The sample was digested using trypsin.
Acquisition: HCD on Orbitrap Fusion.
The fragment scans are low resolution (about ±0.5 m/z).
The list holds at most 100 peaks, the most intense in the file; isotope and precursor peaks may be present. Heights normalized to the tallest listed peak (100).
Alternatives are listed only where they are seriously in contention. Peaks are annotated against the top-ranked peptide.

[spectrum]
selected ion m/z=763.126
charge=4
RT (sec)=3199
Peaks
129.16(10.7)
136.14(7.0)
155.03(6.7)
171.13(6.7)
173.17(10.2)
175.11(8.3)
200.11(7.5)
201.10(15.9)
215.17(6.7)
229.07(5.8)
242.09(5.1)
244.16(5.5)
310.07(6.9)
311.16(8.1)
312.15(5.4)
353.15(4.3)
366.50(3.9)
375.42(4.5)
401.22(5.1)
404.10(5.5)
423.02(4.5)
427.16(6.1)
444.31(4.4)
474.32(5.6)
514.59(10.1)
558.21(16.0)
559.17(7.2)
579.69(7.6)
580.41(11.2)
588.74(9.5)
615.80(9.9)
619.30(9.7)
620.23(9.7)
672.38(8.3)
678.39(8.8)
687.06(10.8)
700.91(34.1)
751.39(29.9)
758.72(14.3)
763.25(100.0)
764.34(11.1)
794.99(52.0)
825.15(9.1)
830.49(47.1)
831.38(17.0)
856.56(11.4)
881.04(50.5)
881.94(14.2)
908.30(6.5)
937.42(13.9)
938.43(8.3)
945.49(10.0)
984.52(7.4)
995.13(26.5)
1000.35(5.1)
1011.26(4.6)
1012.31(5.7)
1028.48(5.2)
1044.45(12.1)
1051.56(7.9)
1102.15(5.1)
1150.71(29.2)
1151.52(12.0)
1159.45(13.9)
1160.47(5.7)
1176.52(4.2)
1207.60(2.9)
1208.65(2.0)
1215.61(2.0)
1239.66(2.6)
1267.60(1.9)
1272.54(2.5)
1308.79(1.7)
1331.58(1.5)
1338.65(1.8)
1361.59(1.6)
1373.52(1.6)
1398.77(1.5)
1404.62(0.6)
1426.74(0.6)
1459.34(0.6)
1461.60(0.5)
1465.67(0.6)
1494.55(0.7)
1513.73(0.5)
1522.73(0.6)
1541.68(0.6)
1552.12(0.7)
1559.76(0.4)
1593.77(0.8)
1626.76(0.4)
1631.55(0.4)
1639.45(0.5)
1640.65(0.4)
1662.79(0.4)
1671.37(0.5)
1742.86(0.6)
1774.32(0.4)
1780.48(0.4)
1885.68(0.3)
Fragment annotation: nothing assigned
Assignment: unidentified